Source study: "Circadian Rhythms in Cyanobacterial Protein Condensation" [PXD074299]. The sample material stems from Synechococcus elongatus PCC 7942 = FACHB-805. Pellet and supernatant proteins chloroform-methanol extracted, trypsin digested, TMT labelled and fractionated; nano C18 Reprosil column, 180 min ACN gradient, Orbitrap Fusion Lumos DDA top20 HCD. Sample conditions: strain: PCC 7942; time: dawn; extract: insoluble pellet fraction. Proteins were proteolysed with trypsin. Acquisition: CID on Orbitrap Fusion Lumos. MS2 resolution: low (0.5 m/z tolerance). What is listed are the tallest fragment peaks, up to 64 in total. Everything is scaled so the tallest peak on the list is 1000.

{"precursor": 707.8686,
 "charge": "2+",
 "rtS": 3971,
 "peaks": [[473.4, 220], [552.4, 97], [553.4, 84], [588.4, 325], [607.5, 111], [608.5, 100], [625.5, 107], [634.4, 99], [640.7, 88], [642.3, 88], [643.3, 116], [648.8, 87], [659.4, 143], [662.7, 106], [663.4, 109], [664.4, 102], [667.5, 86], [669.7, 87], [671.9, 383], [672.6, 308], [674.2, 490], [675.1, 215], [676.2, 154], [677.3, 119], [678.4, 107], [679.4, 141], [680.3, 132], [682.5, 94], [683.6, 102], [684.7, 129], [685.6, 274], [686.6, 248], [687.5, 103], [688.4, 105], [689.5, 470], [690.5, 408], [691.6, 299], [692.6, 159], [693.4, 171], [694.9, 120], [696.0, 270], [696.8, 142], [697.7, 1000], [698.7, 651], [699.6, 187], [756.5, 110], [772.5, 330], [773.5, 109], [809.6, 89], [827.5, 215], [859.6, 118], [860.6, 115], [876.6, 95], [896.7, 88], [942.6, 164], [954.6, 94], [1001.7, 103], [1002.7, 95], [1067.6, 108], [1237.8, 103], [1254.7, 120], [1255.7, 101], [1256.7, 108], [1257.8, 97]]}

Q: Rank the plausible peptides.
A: SAAAIASALADPSNR
Estimated probability: 99%

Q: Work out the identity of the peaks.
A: 473.4 -> y(4), 588.4 -> y(5), 659.4 -> y(6), 772.5 -> y(7), 1001.7 -> y(10), 1256.7 -> y(13), 756.5 -> b(9), 827.5 -> b(10), 942.6 -> b(11), 642.3 -> y(6)-NH3, 809.6 -> b(10)-H2O, 773.5 -> y(7) M+1, 1257.8 -> y(13) M+1

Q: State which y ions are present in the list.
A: y4, y5, y6, y7, y10 and y13.

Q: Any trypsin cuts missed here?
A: Zero.

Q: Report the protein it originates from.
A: D-alanine--D-alanine ligase (ddl, Q31KL4), residues 23 to 37.